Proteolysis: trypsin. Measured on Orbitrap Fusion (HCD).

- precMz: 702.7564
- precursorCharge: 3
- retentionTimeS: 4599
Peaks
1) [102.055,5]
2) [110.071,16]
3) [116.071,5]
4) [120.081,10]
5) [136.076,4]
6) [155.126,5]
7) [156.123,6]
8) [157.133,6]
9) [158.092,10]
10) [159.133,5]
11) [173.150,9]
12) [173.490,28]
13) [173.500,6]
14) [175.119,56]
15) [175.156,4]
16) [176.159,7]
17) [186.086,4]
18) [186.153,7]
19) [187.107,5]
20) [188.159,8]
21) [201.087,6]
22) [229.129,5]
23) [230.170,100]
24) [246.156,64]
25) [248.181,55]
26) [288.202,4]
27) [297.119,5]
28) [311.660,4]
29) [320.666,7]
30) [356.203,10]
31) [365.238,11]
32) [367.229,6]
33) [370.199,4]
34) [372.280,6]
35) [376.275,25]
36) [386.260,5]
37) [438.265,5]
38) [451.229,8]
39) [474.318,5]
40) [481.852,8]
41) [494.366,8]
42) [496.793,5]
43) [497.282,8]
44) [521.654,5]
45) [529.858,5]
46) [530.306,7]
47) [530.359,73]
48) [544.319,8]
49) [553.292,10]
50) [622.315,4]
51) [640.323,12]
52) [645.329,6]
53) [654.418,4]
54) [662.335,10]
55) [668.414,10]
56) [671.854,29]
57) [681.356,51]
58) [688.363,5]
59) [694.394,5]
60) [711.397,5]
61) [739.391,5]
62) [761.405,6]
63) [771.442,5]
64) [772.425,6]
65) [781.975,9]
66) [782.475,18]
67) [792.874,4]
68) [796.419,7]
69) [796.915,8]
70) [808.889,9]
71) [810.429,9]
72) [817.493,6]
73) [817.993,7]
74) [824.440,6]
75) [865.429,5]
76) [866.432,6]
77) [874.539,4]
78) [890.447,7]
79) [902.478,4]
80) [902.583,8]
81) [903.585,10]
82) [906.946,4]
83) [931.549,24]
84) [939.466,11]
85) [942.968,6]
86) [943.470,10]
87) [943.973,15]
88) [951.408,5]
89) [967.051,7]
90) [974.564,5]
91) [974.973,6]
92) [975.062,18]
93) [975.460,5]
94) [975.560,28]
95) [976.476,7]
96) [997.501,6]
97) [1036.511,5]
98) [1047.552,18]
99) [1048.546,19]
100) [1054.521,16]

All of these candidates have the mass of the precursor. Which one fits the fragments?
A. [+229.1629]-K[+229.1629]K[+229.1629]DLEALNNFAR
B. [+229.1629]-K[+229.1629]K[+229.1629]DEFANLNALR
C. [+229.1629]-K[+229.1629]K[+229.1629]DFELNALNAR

Candidate C. The matched b and y ions number 4 for A, 7 for B and 9 for C.

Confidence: 98%
Interpreted peaks: 230.170 tag ion, 530.359 b3^2+, 246.156 y2, 175.119 y1, 1048.546 y9 M+1, 1047.552 y9, 668.414 b5^2+, 120.081 immonium F, 158.092 y1-17, 781.975 b7^2+, 544.319 y5, 817.993 b8^2+ M+1, 817.493 b8^2+, 102.055 immonium E, 229.129 y2-17, 771.442 y7